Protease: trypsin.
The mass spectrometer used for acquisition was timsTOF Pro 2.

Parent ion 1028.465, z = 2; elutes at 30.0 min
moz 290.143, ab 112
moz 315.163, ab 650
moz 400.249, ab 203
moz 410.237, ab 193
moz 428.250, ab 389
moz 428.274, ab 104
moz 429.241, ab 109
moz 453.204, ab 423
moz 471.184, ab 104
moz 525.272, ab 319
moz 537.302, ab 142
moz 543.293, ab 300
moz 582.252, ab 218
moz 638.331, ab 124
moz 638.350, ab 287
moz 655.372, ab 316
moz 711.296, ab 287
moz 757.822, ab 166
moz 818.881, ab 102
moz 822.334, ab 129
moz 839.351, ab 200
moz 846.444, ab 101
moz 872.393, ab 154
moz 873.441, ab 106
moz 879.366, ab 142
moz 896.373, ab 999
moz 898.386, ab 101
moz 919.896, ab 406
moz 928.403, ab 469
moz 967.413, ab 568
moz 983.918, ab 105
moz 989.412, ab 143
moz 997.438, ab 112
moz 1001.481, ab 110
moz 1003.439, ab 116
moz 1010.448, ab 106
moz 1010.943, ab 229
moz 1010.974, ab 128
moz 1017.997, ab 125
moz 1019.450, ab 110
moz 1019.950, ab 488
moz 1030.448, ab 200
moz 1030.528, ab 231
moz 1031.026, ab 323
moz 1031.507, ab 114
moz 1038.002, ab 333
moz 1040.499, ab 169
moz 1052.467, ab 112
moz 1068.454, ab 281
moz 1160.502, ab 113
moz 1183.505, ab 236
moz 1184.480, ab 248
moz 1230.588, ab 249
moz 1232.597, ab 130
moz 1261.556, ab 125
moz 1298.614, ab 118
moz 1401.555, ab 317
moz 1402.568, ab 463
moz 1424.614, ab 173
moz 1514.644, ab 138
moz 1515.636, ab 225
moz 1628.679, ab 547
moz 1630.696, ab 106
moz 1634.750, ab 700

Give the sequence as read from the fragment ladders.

The uncharged mass of the precursor at m/z 1028.465 (2+) is 2054.915 Da.

y series | from C-terminus | start H2O + H+ (19.018):
y2 290.143: +271.125 = a gap that could be D + R
y3 453.204: +163.061 = Y
y4 582.252: +129.048 = E
y5 711.296: +129.044 = E
y6 839.351: +128.055 = Q
y7 896.373: +57.022 = G
y8 967.413: +71.040 = A
y9 1068.454: +101.041 = T
y11 1401.555: +333.101 = a gap that could be M(+15.99) + W
y12 1514.644: +113.089 = L/I
y13 1628.679: +114.035 = N
Gap between the last y ion and the whole peptide (MH+): 427.24 = residues not identified by this step

The b series goes from the N-terminus, and its starting value is a proton (1.007):
b ion 315.163: +314.156 = a gap that could be K + W, or Q + W
b ion 428.250: +113.087 = L/I
b ion 655.372: +227.122 = a gap that could be A + R, or L/I + N, or Q + V
b ion 873.441: +218.069 = a gap that could be A + M(+15.99), or M + S

Between the cleavages of b 873.441 and y 1068.454, by the precursor mass: 115.03 = D

So far the sequence reads <314.156>LNL<218.069>DTAGQEEY<271.125>, with masses in place of the unread parts. Each L may be isoleucine.

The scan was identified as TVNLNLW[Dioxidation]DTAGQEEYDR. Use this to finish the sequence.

TVN weighs 314.159, for the gap of 314.156.
W[Dioxidation] weighs 218.069, for the gap of 218.069.
DR weighs 271.128, for the gap of 271.125.
Total: 2054.918 Da calculated, 2054.915 Da from the precursor.

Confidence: highly likely
Marked peaks:
mz,ion
290.143,y2
315.163,b3
410.237,b4-H2O
428.250,b4
453.204,y3
525.272,b5-NH3
582.252,y4
638.350,b6-NH3
655.372,b6
711.296,y5
757.822,y12²⁺
822.334,y6-NH3
839.351,y6
873.441,b7
896.373,y7
919.896,y15-NH3²⁺
928.403,y15²⁺
967.413,y8
1019.450,precursor-H2O²⁺
1019.950,precursor-NH3²⁺
1068.454,y9
1183.505,y10
1401.555,y11
1402.568,y11 M+1
1514.644,y12
1515.636,y12 M+1
1628.679,y13